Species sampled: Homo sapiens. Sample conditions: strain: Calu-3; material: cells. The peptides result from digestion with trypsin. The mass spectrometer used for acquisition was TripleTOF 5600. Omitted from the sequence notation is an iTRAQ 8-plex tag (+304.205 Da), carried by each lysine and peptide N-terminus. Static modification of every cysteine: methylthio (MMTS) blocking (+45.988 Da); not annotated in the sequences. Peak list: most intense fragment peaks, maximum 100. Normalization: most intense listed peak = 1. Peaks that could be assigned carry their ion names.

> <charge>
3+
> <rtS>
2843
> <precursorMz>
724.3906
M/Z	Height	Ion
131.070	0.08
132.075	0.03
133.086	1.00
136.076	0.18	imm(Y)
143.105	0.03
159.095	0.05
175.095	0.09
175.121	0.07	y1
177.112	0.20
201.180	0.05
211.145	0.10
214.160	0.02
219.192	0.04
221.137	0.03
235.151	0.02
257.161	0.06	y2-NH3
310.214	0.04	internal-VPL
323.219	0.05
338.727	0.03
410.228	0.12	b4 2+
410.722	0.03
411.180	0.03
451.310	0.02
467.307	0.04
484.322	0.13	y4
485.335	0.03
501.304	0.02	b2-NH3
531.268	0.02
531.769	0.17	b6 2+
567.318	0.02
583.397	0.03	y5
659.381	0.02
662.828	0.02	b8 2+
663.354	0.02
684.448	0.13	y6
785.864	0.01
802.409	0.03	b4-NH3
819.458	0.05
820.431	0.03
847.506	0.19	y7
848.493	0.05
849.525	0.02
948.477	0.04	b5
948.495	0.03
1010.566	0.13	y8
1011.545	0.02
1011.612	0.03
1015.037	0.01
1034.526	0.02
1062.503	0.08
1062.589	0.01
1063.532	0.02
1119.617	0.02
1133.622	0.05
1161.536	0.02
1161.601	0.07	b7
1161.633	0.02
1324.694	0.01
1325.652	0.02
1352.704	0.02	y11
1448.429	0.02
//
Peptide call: RGWDENVYYTVPLVR
P(correct): 99%
Mods: only the fixed ones; Formula: C93[13C]7H151N26[15N]O27; Cleavages seen: 9 of 14; Source protein: Protein NipSnap homolog 1 (NIPSNAP1, Q9BPW8); Observed mass: 2170.150 Da